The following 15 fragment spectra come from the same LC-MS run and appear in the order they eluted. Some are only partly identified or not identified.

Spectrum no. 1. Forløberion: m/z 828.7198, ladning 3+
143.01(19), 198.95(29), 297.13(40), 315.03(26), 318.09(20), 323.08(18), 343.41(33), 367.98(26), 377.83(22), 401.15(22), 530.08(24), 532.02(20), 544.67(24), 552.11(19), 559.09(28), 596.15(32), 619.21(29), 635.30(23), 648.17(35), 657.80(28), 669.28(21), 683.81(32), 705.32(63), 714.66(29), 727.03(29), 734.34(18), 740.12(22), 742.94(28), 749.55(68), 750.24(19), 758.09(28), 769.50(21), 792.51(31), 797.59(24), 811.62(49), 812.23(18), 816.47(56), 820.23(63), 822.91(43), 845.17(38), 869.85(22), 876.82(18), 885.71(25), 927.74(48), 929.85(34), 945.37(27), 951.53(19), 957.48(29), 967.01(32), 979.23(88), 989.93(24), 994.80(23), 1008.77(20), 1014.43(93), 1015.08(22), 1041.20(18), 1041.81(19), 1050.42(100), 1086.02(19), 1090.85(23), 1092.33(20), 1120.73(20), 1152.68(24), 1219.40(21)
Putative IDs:
- AAATAAATTDAASGNSN[+0.9840]SSSKPSTSTR (confidence 0.30)
- AAATAAATTDAASGN[+0.9840]SNSSSKPSTSTR (confidence 0.10)
Too few site-determining ions to place the modification firmly.
Measured neutral mass: 2483.138 Da
Ion assignments for the leading candidate:
1050.42 y22++
1014.43 y21++
979.23 y20++
749.55 y15++
820.23 y17++
811.62 b19++
822.91 parent-H2O+++
297.13 b4-H2O
648.17 y6
657.80 b16-H2O++
315.03 b4
1152.68 y11
143.01 b2

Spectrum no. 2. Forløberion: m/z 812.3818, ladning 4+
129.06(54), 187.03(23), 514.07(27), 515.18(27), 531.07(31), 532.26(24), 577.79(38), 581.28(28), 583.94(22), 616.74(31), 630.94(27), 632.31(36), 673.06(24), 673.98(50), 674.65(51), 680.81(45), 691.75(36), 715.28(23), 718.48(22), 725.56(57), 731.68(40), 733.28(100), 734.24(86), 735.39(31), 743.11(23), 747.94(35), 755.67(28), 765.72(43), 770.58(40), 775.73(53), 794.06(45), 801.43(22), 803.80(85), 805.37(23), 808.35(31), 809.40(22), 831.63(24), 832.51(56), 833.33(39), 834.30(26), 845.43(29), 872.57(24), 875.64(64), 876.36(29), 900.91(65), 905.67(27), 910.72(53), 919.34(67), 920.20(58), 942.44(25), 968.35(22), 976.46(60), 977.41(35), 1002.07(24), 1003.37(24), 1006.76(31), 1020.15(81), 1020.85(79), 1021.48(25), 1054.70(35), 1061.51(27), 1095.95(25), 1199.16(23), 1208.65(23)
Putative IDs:
- KVSNTASTTSHMTTTNSSN[+0.9840]SSTTSVTTQQQK (confidence 0.45)
- KVSNTASTTSHMTTTN[+0.9840]SSNSSTTSVTTQQQK (confidence 0.25)
- KVSN[+0.9840]TASTTSHMTTTNSSNSSTTSVTTQQQK (confidence 0.10)
Too few site-determining ions to place the modification firmly.
Measured neutral mass: 3245.498 Da
Ion assignments for the leading candidate:
733.28 y6
1020.15 b20++
919.34 y8
900.91 y17++
875.64 b17++
976.46 b19++
832.51 y7
129.06 y1-H2O
673.98 b13++
632.31 y5
531.07 y4
872.57 b26+++ or b9-H2O
1003.37 y9-NH3
1199.16 b24-H2O++
743.11 b22+++
715.28 y6-H2O or b14-H2O++
1208.65 y11
583.94 b17+++

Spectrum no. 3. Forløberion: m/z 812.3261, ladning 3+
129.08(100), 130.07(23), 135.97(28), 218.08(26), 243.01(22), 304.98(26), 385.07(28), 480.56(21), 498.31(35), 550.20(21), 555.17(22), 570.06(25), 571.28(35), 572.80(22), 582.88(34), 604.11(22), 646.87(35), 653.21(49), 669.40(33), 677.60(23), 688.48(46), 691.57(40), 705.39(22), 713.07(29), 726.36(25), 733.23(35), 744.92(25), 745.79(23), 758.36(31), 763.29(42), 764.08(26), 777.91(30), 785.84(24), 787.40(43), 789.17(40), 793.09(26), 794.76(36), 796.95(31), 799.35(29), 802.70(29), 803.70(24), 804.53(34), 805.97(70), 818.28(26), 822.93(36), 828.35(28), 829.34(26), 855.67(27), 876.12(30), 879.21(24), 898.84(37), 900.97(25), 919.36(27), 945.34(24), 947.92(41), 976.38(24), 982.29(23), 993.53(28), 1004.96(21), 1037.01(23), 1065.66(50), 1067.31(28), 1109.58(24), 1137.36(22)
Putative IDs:
- C[+57.0215]GSGSNNTSYLEHEQSSC[+57.0215]DSSK as its M+1 isotope (confidence 0.99)
Mods: carbamidomethylation on C1 and carbamidomethylation on C18
Share of listed intensity explained: 24%
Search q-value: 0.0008
Measured neutral mass: 2433.956 Da (M+1 peak)
Ion assignments:
129.08 y1-H2O
805.97 parent-H2O+++
1065.66 y19++
691.57 y18+++
571.28 b11++
582.88 y10++
993.53 y17++
135.97 Imm-Y
218.08 b2
304.98 b3
1037.01 y18++
1137.36 y21++

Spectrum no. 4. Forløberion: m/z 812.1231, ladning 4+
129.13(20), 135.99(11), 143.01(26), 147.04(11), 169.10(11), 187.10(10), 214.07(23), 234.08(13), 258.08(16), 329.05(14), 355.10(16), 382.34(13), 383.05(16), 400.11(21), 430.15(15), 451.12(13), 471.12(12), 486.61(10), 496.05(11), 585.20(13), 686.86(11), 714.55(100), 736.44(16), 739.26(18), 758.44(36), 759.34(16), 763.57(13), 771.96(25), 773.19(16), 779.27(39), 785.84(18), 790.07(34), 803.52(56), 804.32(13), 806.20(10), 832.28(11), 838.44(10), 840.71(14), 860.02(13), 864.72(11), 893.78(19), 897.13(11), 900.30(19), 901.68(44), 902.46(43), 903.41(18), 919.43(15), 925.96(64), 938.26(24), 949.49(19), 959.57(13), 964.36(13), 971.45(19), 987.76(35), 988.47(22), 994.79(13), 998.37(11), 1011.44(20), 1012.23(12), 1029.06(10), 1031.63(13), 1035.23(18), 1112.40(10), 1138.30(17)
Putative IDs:
- AAAADAAGDAADN[+0.9840]GTSKDGEDAADAAAAAPAKESVK (confidence 0.75)
Measured neutral mass: 3244.463 Da
Ion assignments:
925.96 y30+++
779.27 b18-H2O++ or b18-NH3++
758.44 y7
987.76 y32+++
143.01 b2
938.26 b21++
214.07 b3
400.11 b5
129.13 y1-H2O
893.78 y19++
900.30 y9
971.45 y10 or b12
1138.30 y24++ or b26++
759.34 y7 M+1
471.12 b6
147.04 y1

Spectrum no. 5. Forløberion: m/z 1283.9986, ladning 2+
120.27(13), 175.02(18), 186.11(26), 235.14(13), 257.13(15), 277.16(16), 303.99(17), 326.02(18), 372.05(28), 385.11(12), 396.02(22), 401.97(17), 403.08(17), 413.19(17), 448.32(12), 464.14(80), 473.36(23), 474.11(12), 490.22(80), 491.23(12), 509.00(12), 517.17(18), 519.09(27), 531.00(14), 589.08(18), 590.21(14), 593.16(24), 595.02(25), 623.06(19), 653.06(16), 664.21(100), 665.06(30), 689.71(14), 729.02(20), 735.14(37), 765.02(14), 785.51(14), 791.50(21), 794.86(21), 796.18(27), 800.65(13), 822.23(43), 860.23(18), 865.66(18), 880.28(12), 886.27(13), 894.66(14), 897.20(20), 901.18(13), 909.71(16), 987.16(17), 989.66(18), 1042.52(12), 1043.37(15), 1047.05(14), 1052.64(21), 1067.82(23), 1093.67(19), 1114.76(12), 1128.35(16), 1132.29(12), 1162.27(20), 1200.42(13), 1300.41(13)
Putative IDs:
- NAADFSSAFNSNDNC[+57.0215]ESAAEC[+57.0215]ER as its M+1 isotope (confidence 0.98)
Mods: carbamidomethylation on C15 and carbamidomethylation on C21
Share of listed intensity explained: 34%
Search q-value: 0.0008
Protein's organism: Drosophila melanogaster
Measured neutral mass: 2565.983 Da (M+1 peak)
Ion assignments:
664.21 y5
464.14 y3
822.23 y7
735.14 y6
665.06 y5 M+1
372.05 b4
519.09 b5
186.11 b2
593.16 y4
175.02 y1
589.08 b6-NH3
303.99 y2
257.13 b3

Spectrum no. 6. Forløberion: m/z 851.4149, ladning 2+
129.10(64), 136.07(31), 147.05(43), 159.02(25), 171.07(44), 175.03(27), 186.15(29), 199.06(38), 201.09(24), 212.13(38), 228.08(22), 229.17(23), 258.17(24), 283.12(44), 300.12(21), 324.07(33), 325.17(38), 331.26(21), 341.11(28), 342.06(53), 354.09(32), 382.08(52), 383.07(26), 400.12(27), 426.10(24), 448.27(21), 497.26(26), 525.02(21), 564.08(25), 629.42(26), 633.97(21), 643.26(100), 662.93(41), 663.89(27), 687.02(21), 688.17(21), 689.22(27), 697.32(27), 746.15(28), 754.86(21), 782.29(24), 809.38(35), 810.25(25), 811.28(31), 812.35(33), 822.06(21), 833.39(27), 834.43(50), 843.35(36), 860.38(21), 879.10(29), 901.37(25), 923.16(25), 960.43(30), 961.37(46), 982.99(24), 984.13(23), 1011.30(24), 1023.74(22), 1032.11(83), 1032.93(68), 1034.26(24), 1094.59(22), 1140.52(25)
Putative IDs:
- GGNGMPNITNGN[+0.9840]TAAALK (confidence 0.45)
- GGNGMPNITN[+0.9840]GNTAAALK (confidence 0.35)
Too few site-determining ions to place the modification firmly.
Measured neutral mass: 1700.815 Da
Ion assignments for the leading candidate:
643.26 y13++
129.10 y1-H2O
961.37 y10
147.05 y1
212.13 b3-NH3
400.12 b5-NH3
689.22 y7
497.26 b6-NH3
258.17 a4
201.09 a3
229.17 b3
331.26 y3
860.38 y9

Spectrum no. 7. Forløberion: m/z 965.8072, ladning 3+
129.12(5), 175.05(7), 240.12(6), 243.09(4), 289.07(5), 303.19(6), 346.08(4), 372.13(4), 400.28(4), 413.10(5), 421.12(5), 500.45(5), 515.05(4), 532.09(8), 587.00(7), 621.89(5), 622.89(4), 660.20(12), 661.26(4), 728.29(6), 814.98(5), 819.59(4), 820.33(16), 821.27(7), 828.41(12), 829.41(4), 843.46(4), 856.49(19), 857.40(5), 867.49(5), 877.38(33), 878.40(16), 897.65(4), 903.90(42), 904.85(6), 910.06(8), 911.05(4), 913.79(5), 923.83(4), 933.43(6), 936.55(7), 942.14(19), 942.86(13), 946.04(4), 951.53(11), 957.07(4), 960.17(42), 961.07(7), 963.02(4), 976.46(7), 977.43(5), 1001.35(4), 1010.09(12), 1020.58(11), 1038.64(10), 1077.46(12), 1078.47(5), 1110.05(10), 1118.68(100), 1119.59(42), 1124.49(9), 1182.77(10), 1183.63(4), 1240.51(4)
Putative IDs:
- AN[+0.9840]GC[+57.0215]QKPVNVDRDSLYTVGPAYSLNR (confidence 0.85)
- ANGC[+57.0215]Q[+0.9840]KPVNVDRDSLYTVGPAYSLNR (confidence 0.10)
Too few site-determining ions to place the modification firmly.
Mods: deamidation on N2 and carbamidomethylation on C4
Share of listed intensity explained: 61%
Protein's organism: Drosophila melanogaster
Measured neutral mass: 2894.400 Da
Ion assignments for the leading candidate:
1118.68 y20++
903.90 y24+++
877.38 y8
856.49 y15++
942.14 y25+++
820.33 y7
878.40 y8 M+1
1077.46 y10
828.41 b15++
660.20 b6
1010.09 b18++
1020.58 y18++
951.53 b17-H2O++
1110.05 y20-NH3++ or y20-H2O++
1038.64 b19++
1182.77 y21++
910.06 b16++
532.09 b5
821.27 y7 M+1
976.46 y9
175.05 y1
728.29 b13++
913.79 y16++
289.07 y2
1078.47 y10 M+1
977.43 y9 M+1
661.26 b6 M+1
1240.51 y11

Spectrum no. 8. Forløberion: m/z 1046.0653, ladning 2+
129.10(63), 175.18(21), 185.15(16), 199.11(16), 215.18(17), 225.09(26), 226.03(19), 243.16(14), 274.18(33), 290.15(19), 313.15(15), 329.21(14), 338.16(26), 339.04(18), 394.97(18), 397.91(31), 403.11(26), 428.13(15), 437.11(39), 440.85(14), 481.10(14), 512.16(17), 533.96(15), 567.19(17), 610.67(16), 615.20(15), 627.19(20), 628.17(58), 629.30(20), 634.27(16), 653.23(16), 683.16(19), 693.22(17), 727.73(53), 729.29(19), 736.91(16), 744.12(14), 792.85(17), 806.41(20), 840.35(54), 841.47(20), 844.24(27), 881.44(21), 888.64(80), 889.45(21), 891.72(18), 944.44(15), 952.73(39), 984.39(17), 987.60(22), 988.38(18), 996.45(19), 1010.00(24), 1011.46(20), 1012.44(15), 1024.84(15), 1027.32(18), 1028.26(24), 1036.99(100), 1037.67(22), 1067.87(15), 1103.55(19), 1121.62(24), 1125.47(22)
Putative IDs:
- HSLVGKDDDVALIVPDLQR as its M+1 isotope (confidence 0.70)
Measured neutral mass: 2090.116 Da (M+1 peak)
Ion assignments:
1036.99 parent-H2O++
628.17 y5
840.35 y7
727.73 y6
437.11 b4
338.16 b3
225.09 b2
175.18 y1
629.30 y5 M+1
841.47 y7 M+1

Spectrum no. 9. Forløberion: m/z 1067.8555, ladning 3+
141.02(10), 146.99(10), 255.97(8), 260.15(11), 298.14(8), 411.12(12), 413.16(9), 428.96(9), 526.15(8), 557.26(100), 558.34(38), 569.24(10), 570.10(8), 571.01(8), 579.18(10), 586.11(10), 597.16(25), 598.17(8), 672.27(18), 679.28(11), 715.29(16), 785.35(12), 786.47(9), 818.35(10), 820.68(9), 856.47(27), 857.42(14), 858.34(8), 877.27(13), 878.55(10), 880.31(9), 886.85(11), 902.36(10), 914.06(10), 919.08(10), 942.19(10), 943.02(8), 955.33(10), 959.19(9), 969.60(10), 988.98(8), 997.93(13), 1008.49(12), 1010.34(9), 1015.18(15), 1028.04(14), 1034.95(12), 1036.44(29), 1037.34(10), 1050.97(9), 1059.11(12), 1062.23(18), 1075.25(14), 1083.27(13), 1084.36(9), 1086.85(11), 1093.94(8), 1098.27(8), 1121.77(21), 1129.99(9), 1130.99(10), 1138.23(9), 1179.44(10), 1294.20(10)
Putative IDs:
- GTNN[+0.9840]GGLSGSNGLGNQHYSSSQNLALDPTVLK (confidence 0.50)
- GTN[+0.9840]NGGLSGSNGLGNQHYSSSQNLALDPTVLK (confidence 0.15)
- GTNNGGLSGSNGLGNQHYSSSQNLALDPTVLK as its M+1 isotope (confidence 0.10)
- GTNNGGLSGSN[+0.9840]GLGNQHYSSSQNLALDPTVLK (confidence 0.10)
Measured neutral mass: 3200.545 Da
Ion assignments for the leading candidate:
557.26 y5
558.34 y5 M+1
1036.44 y19++
856.47 y8 or b18-H2O++
597.16 b7-H2O
1121.77 y21++
672.27 y6
715.29 b16++
785.35 y7
886.85 y16++
260.15 y2
1294.20 y25++
146.99 y1
141.02 b2-H2O
818.35 y15++ or a10
969.60 y9
1050.97 b22-H2O++
255.97 b3-NH3

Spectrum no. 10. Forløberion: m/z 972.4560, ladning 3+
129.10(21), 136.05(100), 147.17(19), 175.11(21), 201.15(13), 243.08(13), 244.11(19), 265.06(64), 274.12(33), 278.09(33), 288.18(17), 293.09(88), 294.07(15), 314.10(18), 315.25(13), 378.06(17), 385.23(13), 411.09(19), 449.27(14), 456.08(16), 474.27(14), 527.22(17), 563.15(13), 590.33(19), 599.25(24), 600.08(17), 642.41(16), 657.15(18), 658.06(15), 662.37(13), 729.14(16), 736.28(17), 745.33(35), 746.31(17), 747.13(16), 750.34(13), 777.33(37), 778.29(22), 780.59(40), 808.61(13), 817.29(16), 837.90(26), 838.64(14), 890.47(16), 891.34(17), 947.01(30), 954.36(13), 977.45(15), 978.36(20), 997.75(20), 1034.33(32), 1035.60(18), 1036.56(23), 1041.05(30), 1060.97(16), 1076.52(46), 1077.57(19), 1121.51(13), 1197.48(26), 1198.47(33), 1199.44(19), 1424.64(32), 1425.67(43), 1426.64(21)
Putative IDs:
- YGGGAASSLASTFAN[+0.9840]GISQGYHNLSGSSPR (confidence 0.85)
Mods: deamidation on N15
Share of listed intensity explained: 27%
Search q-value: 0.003
Measured neutral mass: 2914.346 Da
Ion assignments:
136.05 Imm-Y
1076.52 y21++
780.59 y15++
278.09 b3
947.01 y18++
1041.05 y20++
837.90 y16++
175.11 y1
997.75 y19++
590.33 y6
817.29 y8 or b10-H2O
449.27 a6
954.36 y9

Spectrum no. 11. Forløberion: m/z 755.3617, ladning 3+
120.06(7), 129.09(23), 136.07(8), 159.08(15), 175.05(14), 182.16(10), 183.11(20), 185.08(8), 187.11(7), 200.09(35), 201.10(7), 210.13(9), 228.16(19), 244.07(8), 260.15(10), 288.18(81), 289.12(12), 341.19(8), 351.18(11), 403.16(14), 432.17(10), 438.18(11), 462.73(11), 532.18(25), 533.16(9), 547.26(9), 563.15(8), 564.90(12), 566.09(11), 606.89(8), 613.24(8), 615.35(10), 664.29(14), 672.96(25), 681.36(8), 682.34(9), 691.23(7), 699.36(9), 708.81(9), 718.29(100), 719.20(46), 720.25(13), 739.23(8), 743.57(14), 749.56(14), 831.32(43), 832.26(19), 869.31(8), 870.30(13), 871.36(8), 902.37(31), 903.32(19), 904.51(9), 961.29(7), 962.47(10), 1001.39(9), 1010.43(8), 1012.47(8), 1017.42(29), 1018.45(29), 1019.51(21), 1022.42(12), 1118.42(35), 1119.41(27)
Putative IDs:
- QVLDKN[+0.9840]GMMQTDAIWEDLR (confidence 0.98)
Mods: deamidation on N6
Share of listed intensity explained: 65%
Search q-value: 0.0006
Protein's organism: Drosophila melanogaster
Measured neutral mass: 2263.063 Da
Ion assignments:
718.29 y5
288.18 y2
719.20 y5 M+1
831.32 y6
200.09 a2
1118.42 y9
902.37 y7
1017.42 y8
1119.41 y9 M+1
532.18 y4
672.96 b12-H2O++
832.26 y6 M+1
903.32 y7 M+1
228.16 b2
159.08 Imm-W
175.05 y1
749.56 parent-H2O+++
403.16 y3
870.30 b8-NH3
564.90 b10-H2O++
438.18 b4-H2O
962.47 y16++
533.16 y4 M+1
699.36 b6
210.13 b2-H2O
1001.39 b9-NH3
341.19 b3
871.36 b8-NH3 M+1
739.23 b7-NH3
869.31 b8-H2O

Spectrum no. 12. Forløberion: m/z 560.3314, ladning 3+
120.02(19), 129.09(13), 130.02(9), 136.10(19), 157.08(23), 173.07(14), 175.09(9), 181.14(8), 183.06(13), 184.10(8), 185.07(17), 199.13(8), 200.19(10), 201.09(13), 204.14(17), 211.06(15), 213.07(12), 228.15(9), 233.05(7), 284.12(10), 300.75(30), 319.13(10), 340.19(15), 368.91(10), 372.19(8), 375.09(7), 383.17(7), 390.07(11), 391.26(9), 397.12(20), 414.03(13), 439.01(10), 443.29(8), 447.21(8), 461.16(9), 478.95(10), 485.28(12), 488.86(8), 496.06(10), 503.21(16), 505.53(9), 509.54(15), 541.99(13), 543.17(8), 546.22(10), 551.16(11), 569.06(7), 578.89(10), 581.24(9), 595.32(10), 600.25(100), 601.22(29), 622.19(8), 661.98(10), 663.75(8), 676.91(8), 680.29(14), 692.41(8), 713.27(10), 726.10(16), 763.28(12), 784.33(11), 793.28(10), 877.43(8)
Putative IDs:
- ALGPELVLTAIPLADGK as its M+1 isotope (confidence 0.99)
Mods: none
Share of listed intensity explained: 40%
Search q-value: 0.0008
Measured neutral mass: 1677.972 Da (M+1 peak)
Ion assignments:
600.25 y6
300.75 y6++
601.22 y6 M+1
157.08 a2
397.12 b8++
185.07 b2
204.14 y2
503.21 y5
680.29 b7
784.33 y8
390.07 y4
713.27 y7
319.13 y3
581.24 b6
443.29 y9++
372.19 y4-H2O

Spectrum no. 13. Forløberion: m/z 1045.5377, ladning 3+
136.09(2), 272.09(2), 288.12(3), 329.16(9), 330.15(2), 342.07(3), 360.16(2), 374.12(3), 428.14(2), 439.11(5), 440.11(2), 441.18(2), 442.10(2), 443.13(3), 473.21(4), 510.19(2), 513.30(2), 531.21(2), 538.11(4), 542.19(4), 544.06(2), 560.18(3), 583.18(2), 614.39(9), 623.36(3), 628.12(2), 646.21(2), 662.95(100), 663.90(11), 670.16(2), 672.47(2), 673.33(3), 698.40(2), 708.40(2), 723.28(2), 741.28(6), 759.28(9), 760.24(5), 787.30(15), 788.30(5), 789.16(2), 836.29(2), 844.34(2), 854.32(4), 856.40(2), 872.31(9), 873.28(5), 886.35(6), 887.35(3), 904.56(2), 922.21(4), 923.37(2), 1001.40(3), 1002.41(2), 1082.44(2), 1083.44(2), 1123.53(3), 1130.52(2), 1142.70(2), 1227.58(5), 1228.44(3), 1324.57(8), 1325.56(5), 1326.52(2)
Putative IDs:
- IDITGTSALPLYVSM[+15.9949]C[+57.0215]APPEDVPYVVGPR as its M+1 isotope (confidence 0.90)
Mods: oxidation on M15 and carbamidomethylation on C16
Share of listed intensity explained: 67%
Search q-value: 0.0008
Protein's organism: Drosophila melanogaster
Measured neutral mass: 3133.591 Da (M+1 peak)
Ion assignments:
662.95 y12++
787.30 y7
614.39 y11++
759.28 b8
872.31 b9
329.16 y3
1324.57 y12
741.28 b8-H2O
886.35 y8
1325.56 y12 M+1
788.30 y7 M+1
873.28 b9 M+1
760.24 b8 M+1
854.32 b9-H2O
1001.40 y9
887.35 y8 M+1
342.07 b3
443.13 b4
428.14 y4
510.19 y5-NH3
136.09 Imm-Y
1082.44 b11
272.09 y2
1130.52 y10
1083.44 b11 M+1

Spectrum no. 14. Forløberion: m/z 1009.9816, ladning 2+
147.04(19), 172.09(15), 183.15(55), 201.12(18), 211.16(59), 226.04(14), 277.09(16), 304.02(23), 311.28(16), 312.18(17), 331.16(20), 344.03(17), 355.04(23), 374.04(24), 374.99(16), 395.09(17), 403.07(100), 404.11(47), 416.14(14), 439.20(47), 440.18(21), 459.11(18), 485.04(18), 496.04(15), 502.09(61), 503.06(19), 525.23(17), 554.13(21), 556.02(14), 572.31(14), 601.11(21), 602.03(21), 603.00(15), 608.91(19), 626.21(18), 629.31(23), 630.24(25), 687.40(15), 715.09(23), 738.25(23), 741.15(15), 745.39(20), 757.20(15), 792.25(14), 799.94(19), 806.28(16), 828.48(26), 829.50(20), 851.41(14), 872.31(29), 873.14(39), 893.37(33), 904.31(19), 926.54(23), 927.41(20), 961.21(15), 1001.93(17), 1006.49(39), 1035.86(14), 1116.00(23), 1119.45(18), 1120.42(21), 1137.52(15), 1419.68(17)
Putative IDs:
- C[+39.9949]C[+57.0215]VVVGGMDMVAQGLQLAK (confidence 0.90)
Mods: cyclised carbamidomethylation on C1 and carbamidomethylation on C2
Share of listed intensity explained: 28%
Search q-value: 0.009
Protein's organism: Drosophila melanogaster
Measured neutral mass: 2017.949 Da
Ion assignments:
403.07 b3
502.09 b4
828.48 y8
630.24 a6
304.02 b2
629.31 y6
715.09 b7
601.11 b5
331.16 y3
503.06 b4 M+1
147.04 y1
459.11 y4
201.12 y2-NH3
961.21 b9
572.31 y5

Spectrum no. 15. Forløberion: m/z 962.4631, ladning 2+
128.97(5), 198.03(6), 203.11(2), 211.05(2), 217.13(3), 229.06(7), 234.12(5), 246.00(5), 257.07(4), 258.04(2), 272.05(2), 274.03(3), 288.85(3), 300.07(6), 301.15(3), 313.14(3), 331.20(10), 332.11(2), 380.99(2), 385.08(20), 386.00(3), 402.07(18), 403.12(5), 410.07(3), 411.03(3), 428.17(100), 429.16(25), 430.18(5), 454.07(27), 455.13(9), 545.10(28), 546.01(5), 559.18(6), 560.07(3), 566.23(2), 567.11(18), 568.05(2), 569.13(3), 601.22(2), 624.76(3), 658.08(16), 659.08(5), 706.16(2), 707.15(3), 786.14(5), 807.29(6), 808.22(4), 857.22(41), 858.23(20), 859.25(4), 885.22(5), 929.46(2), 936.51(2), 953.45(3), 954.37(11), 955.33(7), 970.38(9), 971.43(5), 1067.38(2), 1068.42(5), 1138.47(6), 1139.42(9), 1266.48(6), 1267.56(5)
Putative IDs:
- C[+39.9949]IQC[+57.0215]LQALFTFMPPSK (confidence 0.70)
Measured neutral mass: 1922.912 Da
Ion assignments:
428.17 y4
857.22 b7
545.10 b4
429.16 y4 M+1
858.23 b7 M+1
385.08 b3
658.08 b5
954.37 y8
331.20 y3
970.38 b8
229.06 a2
955.33 y8 M+1
1266.48 y11
559.18 y5
1138.47 y10
807.29 y7
659.08 b5 M+1
234.12 y2
128.97 y1-H2O
786.14 b6
971.43 b8 M+1
1267.56 y11 M+1
546.01 b4 M+1
257.07 b2
386.00 b3 M+1
410.07 y4-H2O
313.14 y3-H2O
560.07 y5 M+1
1067.38 y9
706.16 y6

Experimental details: Species listed for the study: Drosophila melanogaster and Homo sapiens. The peptides come from proteins digested with trypsin. Spectrometer: Orbitrap Fusion. Low-resolution MS/MS; allow 0.5 m/z on fragment masses.